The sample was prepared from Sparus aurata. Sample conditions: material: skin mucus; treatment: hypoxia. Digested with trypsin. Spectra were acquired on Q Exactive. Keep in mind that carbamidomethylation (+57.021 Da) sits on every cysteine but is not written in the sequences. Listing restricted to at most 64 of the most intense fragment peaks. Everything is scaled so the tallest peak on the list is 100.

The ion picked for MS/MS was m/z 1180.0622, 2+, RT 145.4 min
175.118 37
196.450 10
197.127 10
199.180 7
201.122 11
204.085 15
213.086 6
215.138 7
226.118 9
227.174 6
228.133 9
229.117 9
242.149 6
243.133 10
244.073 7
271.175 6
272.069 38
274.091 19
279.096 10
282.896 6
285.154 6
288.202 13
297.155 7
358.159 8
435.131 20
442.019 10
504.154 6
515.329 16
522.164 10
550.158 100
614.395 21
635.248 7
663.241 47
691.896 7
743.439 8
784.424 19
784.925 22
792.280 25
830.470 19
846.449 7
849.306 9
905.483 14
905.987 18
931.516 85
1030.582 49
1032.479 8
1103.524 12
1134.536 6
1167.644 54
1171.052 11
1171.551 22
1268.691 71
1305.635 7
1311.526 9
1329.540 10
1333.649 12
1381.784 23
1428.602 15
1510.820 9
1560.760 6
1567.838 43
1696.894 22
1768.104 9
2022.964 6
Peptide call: [-17.0265]-QCYDLEGEITHVTSEVNILR (firm)
Mods: cyclisation to pyroglutamate on the N-terminus
Elemental formula: C101H159N27O36S
Monoisotopic mass: 2358.1162 Da
Error: -2.7 ppm
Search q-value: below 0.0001
Neutral mass: 2358.110 Da
Residues whose order the peaks leave open: Q1-C2, N17-I18
Fragment assignments:
175.118 37 y1
196.450 10 ?
197.127 10 int IT-18
199.180 7 int IL-28
201.122 11 int VT
204.085 15 ?
213.086 6 ?
215.138 7 int IT
226.118 9 ?
227.174 6 int IL
228.133 9 int NI
229.117 9 int DL
242.149 6 ?
243.133 10 int LE
244.073 7 a2
271.175 6 y2-17
272.069 38 b2
274.091 19 ?
279.096 10 int YD
282.896 6 ?
285.154 6 ?
288.202 13 y2
297.155 7 ?
358.159 8 int DLE
435.131 20 b3
442.019 10 ?
504.154 6 ?
515.329 16 y4
522.164 10 a4
550.158 100 b4
614.395 21 y5
635.248 7 a5
663.241 47 b5
691.896 7 ?
743.439 8 y6
784.424 19 y14(2+)
784.925 22 y14(2+) iso1
792.280 25 b6
830.470 19 y7
846.449 7 ?
849.306 9 b7
905.483 14 y16(2+)
905.987 18 y16(2+) iso1
931.516 85 y8
1030.582 49 y9
1032.479 8 ?
1103.524 12 ?
1134.536 6 ?
1167.644 54 y10
1171.052 11 p-18(2+)
1171.551 22 p-17(2+)
1268.691 71 y11
1305.635 7 ?
1311.526 9 b11-18
1329.540 10 b11
1333.649 12 ?
1381.784 23 y12
1428.602 15 b12
1510.820 9 y13
1560.760 6 ?
1567.838 43 y14
1696.894 22 y15
1768.104 9 ?
2022.964 6 ?